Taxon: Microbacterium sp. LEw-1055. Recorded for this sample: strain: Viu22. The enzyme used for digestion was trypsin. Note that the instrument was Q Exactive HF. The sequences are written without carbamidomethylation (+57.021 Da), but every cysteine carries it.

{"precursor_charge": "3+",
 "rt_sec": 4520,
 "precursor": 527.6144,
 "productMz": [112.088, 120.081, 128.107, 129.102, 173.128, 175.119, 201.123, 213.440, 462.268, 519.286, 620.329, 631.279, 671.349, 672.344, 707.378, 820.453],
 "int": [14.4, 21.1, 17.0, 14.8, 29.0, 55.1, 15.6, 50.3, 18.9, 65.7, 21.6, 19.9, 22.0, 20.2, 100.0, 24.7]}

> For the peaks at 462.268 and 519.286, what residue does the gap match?
A difference of 57.018 is observed; it matches glycine (G), residue mass 57.021.

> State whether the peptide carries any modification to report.
Modifications to report: none.

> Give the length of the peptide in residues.
Peptide length = 15 residues.

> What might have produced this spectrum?
VTFDNAIISTGSTVR (confident)

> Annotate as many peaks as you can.
Imm-R-17 112.09 | Imm-F 120.08 | a2 173.13 | y1 175.12 | b2 201.12 | y4 462.27 | y5 519.29 | y6 620.33 | b6-17 631.28 | y7 707.38 | y8 820.45

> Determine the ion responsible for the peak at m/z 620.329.
That's y6 at m/z 620.329, in other words the last 6 residues (TGSTVR), charge 1+.

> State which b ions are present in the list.
b2.